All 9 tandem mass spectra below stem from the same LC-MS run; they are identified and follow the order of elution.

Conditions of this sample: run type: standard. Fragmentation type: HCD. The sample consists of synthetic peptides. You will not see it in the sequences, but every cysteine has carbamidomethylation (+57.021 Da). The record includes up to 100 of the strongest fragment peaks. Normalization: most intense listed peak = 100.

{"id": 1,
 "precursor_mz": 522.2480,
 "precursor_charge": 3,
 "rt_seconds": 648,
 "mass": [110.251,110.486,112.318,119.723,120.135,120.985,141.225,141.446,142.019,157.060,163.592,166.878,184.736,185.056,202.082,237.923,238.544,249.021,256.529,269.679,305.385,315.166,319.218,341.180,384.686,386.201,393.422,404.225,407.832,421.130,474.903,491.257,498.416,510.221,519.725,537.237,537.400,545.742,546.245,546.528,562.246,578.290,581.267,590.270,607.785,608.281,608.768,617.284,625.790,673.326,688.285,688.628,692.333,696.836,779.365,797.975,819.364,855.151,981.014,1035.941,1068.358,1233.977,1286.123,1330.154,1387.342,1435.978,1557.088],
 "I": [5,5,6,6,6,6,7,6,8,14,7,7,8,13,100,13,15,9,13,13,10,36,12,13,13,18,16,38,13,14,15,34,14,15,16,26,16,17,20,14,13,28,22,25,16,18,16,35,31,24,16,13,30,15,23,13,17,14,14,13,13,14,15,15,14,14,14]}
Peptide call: SNIAAANSGSNSSGATR, confident, 99%
Elemental formula: C59H101N23O27; Calculated monoisotopic mass: 1563.7237 Da; Error: -1.0 ppm
Assignments:
404.225 → y4
491.257 → y5
578.290 → y6
692.333 → y7
779.365 → y8
590.270 → y13(2+)
625.790 → y14(2+)
202.082 → b2
315.166 → b3
386.201 → b4
819.364 → y9-NH3
545.742 → y12-H2O(2+)
546.245 → y12-NH3(2+)
581.267 → y13-H2O(2+)
673.326 → y15-H2O(2+)
185.056 → b2-NH3

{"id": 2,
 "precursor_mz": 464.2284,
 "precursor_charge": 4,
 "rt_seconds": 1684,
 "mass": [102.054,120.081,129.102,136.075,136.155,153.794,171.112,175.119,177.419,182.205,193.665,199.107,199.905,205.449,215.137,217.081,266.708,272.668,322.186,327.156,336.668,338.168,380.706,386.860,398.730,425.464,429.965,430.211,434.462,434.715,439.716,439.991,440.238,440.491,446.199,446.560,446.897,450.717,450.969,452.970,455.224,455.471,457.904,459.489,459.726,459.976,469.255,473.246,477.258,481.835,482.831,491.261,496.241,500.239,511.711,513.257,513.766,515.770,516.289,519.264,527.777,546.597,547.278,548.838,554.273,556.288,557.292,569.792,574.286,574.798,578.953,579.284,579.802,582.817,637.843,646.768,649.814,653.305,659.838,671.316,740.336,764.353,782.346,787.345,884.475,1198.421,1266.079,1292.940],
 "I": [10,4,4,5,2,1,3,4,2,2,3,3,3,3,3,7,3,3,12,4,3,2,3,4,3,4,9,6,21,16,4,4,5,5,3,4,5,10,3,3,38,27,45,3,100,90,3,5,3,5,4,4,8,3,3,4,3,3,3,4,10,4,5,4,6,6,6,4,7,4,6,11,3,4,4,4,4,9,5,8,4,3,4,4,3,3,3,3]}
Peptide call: TPVKPSSVEEEDSFFR, confident, 99%
Elemental formula: C82H124N20O29; Calculated monoisotopic mass: 1852.8843 Da; Error: +0.1 ppm
Assignments:
175.119 → y1
322.186 → y2
469.255 → y3
556.288 → y4
671.316 → y5
199.107 → b2
398.730 → b8(2+)
527.777 → b10(2+)
649.814 → b12(2+)
653.305 → y5-H2O
327.156 → y5-H2O(2+)
782.346 → y6-H2O
519.264 → b10-NH3(2+)
171.112 → a2
459.726 → precursor-H2O(4+)
459.976 → precursor-NH3(4+)
102.054 → imm. E
120.081 → imm. F

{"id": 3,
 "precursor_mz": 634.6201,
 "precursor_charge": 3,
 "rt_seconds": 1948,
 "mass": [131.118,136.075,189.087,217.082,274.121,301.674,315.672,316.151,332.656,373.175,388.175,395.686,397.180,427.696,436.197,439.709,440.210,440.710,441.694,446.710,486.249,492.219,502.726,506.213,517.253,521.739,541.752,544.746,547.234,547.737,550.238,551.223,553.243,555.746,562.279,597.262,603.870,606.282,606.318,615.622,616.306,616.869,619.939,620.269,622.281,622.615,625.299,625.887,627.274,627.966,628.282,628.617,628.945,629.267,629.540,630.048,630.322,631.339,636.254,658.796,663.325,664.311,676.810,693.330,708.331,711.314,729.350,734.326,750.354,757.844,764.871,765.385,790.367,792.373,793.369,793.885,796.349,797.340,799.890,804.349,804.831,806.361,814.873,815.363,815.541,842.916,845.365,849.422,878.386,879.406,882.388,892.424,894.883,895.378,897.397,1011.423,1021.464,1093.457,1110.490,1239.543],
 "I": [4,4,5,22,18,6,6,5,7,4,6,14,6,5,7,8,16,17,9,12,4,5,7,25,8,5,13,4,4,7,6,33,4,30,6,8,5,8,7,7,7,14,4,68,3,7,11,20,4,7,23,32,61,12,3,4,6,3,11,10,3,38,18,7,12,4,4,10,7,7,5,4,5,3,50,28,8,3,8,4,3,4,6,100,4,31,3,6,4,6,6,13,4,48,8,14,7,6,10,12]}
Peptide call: LCDEGHGLEVEINCTR, confident, 99%
Elemental formula: C76H124N24O29S2; Calculated monoisotopic mass: 1900.8407 Da; Error: -1.2 ppm
Assignments:
436.197 → y3
550.238 → y4
663.325 → y5
792.373 → y6
814.873 → y14(2+)
894.883 → y15(2+)
274.121 → b2
882.388 → b8
441.694 → b8(2+)
1011.423 → b9
506.213 → b9(2+)
1110.490 → b10
555.746 → b10(2+)
1239.543 → b11
620.269 → b11(2+)
676.810 → b12(2+)
388.175 → y6-NH3(2+)
806.361 → y14-NH3(2+)
804.831 → b14-H2O(2+)
628.617 → precursor-H2O(3+)
628.945 → precursor-NH3(3+)

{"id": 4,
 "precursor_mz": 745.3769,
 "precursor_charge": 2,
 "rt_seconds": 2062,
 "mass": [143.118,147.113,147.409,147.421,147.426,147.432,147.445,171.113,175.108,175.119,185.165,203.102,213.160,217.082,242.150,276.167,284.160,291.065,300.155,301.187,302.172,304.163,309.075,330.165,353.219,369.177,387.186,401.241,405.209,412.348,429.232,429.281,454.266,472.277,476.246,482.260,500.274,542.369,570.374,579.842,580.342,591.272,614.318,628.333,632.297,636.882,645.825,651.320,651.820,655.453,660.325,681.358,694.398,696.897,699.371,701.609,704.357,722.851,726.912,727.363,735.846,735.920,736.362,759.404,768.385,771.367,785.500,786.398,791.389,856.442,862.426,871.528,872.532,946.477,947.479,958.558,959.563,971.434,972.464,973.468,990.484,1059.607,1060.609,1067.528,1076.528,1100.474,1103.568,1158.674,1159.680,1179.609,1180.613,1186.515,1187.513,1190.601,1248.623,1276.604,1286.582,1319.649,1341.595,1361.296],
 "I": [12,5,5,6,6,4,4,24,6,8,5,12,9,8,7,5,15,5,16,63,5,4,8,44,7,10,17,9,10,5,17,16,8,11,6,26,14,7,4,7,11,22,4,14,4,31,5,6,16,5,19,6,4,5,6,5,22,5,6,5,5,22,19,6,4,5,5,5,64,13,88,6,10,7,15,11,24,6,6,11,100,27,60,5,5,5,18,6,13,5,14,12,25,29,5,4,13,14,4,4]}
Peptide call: AVESLQASLDAETR, confident, 99%
Elemental formula: C61H104N18O25; Calculated monoisotopic mass: 1488.7420 Da; Error: -1.8 ppm
Assignments:
175.119 → y1
276.167 → y2
405.209 → y3
476.246 → y4
591.272 → y5
704.357 → y6
791.389 → y7
862.426 → y8
990.484 → y9
1103.568 → y10
1190.601 → y11
1319.649 → y12
660.325 → y12(2+)
171.113 → b2
300.155 → b3
387.186 → b4
500.274 → b5
628.333 → b6
699.371 → b7
786.398 → b8
973.468 → y9-NH3
651.320 → y12-H2O(2+)
369.177 → b4-H2O
482.260 → b5-H2O
681.358 → b7-H2O
768.385 → b8-H2O
1067.528 → b11-H2O
143.118 → a2
472.277 → a5
217.082 → internal ES
242.150 → internal LQ
330.165 → internal ESL
429.232 → internal VESL

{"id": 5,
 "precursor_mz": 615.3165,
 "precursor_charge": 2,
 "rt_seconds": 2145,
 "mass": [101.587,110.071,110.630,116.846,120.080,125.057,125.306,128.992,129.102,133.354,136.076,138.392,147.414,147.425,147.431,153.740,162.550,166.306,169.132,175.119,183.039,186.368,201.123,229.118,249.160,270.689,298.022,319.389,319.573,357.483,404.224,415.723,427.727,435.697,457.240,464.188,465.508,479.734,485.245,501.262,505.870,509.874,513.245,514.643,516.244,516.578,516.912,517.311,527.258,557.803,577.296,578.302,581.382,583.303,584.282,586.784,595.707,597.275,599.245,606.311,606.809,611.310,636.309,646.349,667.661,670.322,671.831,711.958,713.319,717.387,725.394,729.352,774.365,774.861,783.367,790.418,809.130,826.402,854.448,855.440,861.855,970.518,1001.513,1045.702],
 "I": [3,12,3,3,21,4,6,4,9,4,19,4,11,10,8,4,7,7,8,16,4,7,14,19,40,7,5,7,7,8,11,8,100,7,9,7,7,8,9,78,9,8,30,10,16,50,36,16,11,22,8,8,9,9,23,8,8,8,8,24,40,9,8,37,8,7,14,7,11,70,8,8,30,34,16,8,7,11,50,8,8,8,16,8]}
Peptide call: DLFHAELQTR, confident, 99%
Elemental formula: C54H84N16O17; Calculated monoisotopic mass: 1228.6200 Da; Error: -1.3 ppm
Assignments:
175.119 → y1
404.224 → y3
517.311 → y4
646.349 → y5
717.387 → y6
854.448 → y7
427.727 → y7(2+)
1001.513 → y8
501.262 → y8(2+)
557.803 → y9(2+)
229.118 → b2
513.245 → b4
584.282 → b5
713.319 → b6
826.402 → b7
201.123 → a2
606.311 → precursor-H2O(2+)
606.809 → precursor-NH3(2+)
110.071 → imm. H
120.080 → imm. F

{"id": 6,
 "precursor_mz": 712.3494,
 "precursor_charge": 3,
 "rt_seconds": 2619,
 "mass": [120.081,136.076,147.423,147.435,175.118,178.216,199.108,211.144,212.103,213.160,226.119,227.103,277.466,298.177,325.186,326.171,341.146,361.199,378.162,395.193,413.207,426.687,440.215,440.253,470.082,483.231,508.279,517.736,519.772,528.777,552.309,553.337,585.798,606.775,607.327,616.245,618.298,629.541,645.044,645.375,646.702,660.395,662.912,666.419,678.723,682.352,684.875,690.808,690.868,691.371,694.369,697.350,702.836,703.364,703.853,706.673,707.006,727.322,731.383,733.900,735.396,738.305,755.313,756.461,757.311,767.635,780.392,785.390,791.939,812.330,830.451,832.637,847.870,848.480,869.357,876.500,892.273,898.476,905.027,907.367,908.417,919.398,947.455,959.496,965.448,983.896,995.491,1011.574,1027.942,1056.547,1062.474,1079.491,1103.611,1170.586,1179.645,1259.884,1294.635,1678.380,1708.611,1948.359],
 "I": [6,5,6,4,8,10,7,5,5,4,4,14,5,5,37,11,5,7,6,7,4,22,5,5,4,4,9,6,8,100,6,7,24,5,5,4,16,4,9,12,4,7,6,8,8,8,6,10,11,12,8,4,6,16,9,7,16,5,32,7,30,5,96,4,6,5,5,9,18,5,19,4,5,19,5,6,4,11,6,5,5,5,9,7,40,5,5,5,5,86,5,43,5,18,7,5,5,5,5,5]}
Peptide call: HCLTGGEPLNPEVLEQWR, confident, 99%
Elemental formula: C93H143N27O29S; Calculated monoisotopic mass: 2134.0266 Da; Error: -0.1 ppm
Assignments:
175.118 → y1
361.199 → y2
618.298 → y4
731.383 → y5
830.451 → y6
959.496 → y7
1056.547 → y8
528.777 → y8(2+)
1170.586 → y9
585.798 → y9(2+)
690.868 → y11(2+)
755.313 → b7
378.162 → b7(2+)
426.687 → b8(2+)
965.448 → b9
483.231 → b9(2+)
1079.491 → b10
702.836 → b13(2+)
519.772 → y8-H2O(2+)
682.352 → y11-NH3(2+)
1062.474 → b10-NH3
727.322 → a7
706.673 → precursor-NH3(3+)
199.108 → internal EP-CO
211.144 → internal PL
212.103 → internal NP
213.160 → internal VL
227.103 → internal EP
325.186 → internal PLN
326.171 → internal PEV
341.146 → internal NPE
440.215 → internal NPEV
691.371 → y11(2+) M+1
707.006 → precursor-NH3(3+) M+1

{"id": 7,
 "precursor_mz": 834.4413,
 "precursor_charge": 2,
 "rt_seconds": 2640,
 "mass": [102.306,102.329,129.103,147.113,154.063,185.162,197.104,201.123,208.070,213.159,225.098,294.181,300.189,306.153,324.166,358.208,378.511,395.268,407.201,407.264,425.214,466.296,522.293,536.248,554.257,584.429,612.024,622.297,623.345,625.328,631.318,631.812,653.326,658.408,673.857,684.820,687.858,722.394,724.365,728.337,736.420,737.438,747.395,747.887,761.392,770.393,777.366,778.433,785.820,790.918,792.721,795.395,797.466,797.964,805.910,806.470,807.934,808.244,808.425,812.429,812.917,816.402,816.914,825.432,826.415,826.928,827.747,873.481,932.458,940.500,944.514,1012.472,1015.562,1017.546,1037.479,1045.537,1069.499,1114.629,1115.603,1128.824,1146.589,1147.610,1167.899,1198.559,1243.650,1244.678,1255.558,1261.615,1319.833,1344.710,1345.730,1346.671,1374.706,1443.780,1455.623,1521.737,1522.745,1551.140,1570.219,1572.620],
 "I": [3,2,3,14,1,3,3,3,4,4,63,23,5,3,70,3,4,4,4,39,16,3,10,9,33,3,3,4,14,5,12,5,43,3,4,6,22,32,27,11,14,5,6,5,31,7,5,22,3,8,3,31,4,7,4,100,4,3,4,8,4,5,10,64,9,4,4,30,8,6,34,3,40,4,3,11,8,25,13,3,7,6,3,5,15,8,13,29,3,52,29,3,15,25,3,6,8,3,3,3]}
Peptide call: SHVTEVAAHLTDLFK, confident, 99%
Elemental formula: C75H118N20O23; Calculated monoisotopic mass: 1666.8679 Da; Error: +0.1 ppm
Assignments:
147.113 → y1
294.181 → y2
407.264 → y3
522.293 → y4
623.345 → y5
736.420 → y6
873.481 → y7
944.514 → y8
1015.562 → y9
1114.629 → y10
1243.650 → y11
1344.710 → y12
1443.780 → y13
722.394 → y13(2+)
790.918 → y14(2+)
225.098 → b2
324.166 → b3
425.214 → b4
554.257 → b5
653.326 → b6
724.365 → b7
795.395 → b8
932.458 → b9
1045.537 → b10
1146.589 → b11
1261.615 → b12
631.318 → b12(2+)
1374.706 → b13
687.858 → b13(2+)
761.392 → b14(2+)
129.103 → y1-H2O
306.153 → b3-H2O
407.201 → b4-H2O
536.248 → b5-H2O
622.297 → b12-H2O(2+)
197.104 → a2
625.328 → a6
1017.546 → a10
825.432 → precursor-H2O(2+)
201.123 → internal VT

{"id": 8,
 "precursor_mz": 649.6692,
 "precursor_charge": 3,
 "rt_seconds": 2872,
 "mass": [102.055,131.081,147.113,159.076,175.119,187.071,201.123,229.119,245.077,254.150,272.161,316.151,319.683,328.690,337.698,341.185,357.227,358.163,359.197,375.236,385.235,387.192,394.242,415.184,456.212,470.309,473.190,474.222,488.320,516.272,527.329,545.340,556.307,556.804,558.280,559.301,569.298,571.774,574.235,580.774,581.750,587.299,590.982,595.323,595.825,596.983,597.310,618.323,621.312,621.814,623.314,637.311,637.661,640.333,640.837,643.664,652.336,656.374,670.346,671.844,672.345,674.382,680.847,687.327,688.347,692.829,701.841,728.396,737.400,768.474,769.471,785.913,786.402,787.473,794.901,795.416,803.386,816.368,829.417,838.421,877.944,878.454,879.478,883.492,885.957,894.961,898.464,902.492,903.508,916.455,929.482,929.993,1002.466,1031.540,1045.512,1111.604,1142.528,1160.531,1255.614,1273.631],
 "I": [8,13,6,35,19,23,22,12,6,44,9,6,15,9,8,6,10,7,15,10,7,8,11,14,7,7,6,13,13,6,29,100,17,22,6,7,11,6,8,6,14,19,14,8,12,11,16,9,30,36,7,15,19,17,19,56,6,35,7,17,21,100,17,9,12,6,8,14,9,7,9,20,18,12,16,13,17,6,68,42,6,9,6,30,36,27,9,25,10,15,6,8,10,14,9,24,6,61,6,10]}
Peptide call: ASLSDLTDLEDIEGLTVR, confident, 99%
Elemental formula: C82H139N21O33; Calculated monoisotopic mass: 1945.9844 Da; Error: +0.7 ppm
Assignments:
175.119 → y1
375.236 → y3
488.320 → y4
545.340 → y5
674.382 → y6
337.698 → y6(2+)
787.473 → y7
394.242 → y7(2+)
902.492 → y8
1031.540 → y9
516.272 → y9(2+)
680.847 → y12(2+)
737.400 → y13(2+)
794.901 → y14(2+)
838.421 → y15(2+)
894.961 → y16(2+)
596.983 → y16(3+)
159.076 → b2
272.161 → b3
359.197 → b4
474.222 → b5
587.299 → b6
688.347 → b7
803.386 → b8
916.455 → b9
1045.512 → b10
1160.531 → b11
1273.631 → b12
357.227 → y3-H2O
470.309 → y4-H2O
527.329 → y5-H2O
656.374 → y6-H2O
328.690 → y6-H2O(2+)
769.471 → y7-H2O
385.235 → y7-H2O(2+)
621.312 → y11-H2O(2+)
621.814 → y11-NH3(2+)
671.844 → y12-H2O(2+)
672.345 → y12-NH3(2+)
728.396 → y13-H2O(2+)
785.913 → y14-H2O(2+)
786.402 → y14-NH3(2+)
829.417 → y15-H2O(2+)
885.957 → y16-H2O(2+)
929.482 → y17-H2O(2+)
254.150 → b3-H2O
341.185 → b4-H2O
456.212 → b5-H2O
569.298 → b6-H2O
670.346 → b7-H2O
898.464 → b9-H2O
1142.528 → b11-H2O
1255.614 → b12-H2O
131.081 → a2
643.664 → precursor-H2O(3+)
187.071 → internal EG
201.123 → internal SL
229.119 → internal DL
245.077 → internal ED
316.151 → internal LSD
358.163 → internal DLE
415.184 → internal DIEG
473.190 → internal DLED
102.055 → imm. E

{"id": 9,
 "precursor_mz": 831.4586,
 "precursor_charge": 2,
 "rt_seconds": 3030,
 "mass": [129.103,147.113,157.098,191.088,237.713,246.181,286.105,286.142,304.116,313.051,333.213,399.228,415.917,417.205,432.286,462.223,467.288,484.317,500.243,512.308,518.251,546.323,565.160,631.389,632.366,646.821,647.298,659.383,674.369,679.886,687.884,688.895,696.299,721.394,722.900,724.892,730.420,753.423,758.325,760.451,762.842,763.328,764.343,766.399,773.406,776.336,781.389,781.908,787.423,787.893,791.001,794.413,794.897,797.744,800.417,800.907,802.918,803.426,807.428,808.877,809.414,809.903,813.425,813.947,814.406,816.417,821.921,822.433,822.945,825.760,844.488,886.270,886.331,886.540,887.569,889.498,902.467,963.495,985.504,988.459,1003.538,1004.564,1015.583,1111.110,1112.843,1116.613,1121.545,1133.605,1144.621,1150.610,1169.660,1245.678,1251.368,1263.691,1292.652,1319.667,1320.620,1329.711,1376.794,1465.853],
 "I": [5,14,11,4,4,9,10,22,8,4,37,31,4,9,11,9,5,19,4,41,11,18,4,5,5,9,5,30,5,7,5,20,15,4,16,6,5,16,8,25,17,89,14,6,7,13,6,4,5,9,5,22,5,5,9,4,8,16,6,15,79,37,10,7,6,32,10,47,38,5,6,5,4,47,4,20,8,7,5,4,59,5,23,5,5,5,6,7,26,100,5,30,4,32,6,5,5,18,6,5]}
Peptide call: GVELLFNETINVSVK, confident, 99%
Elemental formula: C75H124N18O24; Calculated monoisotopic mass: 1660.9036 Da; Error: -0.6 ppm
Assignments:
147.113 → y1
246.181 → y2
333.213 → y3
432.286 → y4
546.323 → y5
760.451 → y7
889.498 → y8
1003.538 → y9
1150.610 → y10
1263.691 → y11
1376.794 → y12
688.895 → y12(2+)
753.423 → y13(2+)
157.098 → b2
286.142 → b3
399.228 → b4
512.308 → b5
659.383 → b6
773.406 → b7
902.467 → b8
1116.613 → b10
1329.711 → b12
1133.605 → y10-NH3
1245.678 → y11-H2O
679.886 → y12-H2O(2+)
985.504 → b9-H2O
129.103 → a2
484.317 → a5
822.945 → precursor-NH3(2+)